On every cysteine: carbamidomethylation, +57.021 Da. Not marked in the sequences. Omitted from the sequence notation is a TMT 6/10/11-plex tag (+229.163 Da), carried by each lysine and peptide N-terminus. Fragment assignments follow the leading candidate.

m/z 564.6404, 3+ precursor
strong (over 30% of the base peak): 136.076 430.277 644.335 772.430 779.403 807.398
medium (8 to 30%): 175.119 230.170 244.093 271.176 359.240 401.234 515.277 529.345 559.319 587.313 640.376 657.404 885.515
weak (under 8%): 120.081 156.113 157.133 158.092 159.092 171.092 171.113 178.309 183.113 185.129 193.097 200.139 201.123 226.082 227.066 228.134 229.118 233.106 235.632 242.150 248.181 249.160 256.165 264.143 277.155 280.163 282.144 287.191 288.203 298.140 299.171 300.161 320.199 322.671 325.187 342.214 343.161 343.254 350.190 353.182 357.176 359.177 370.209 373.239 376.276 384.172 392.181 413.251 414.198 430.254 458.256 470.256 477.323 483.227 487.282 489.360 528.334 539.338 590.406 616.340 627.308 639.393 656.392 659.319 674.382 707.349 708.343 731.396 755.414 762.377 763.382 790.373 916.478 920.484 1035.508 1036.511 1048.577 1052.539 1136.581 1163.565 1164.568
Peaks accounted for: 175.12 (y1); 288.20 (y2); 359.24 (y3); 430.28 (y4); 529.35 (y5); 657.40 (y6); 772.43 (y7); 885.52 (y8); 1048.58 (y9); 287.19 (b1); 401.23 (b2); 587.31 (b3); 644.34 (b4); 807.40 (b5); 920.48 (b6); 1035.51 (b7); 1163.57 (b8); 158.09 (y1-17); 271.18 (y2-17); 342.21 (y3-17); 413.25 (y4-17); 640.38 (y6-17); 627.31 (b4-17); 790.37 (b5-17); 373.24 (a2); 559.32 (a3); 616.34 (a4); 779.40 (a5); 157.13 (int. AL-28); 171.11 (int. VA); 185.13 (int. AL); 200.14 (int. QV-28); 201.12 (int. LD-28); 228.13 (int. QV); 229.12 (int. LD); 242.15 (int. VAA); 244.09 (int. DQ); 249.16 (int. YL-28); 256.17 (int. AAL); 277.16 (int. YL); 299.17 (int. QVA); 343.16 (int. DQV); 357.18 (int. LDQ); 370.21 (int. QVAA); 392.18 (int. YLD); 414.20 (int. DQVA); 136.08 (imm Y); 159.09 (imm W); 230.17 (intact tag); 1036.51 (b7 iso1); 1164.57 (b8 iso1)
Likeliest peptide: GNWGYLDQVAALR, 99%
Mods: only the fixed ones | Chemical formula: C74[13C]4H119N20[15N]O21 | Monoisotopic mass: 1690.8994 Da | Share of listed intensity explained: 82% | Cleavages seen: 12 of 12 | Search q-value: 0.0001 | Observed mass: 1690.899 Da | Residues whose order the peaks leave open: none

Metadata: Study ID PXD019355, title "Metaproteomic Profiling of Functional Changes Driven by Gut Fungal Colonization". Source organism: Mus musculus. Experimental condition: material: jejunal tissue. Digested with trypsin. Instrument: Orbitrap Fusion Lumos, HCD.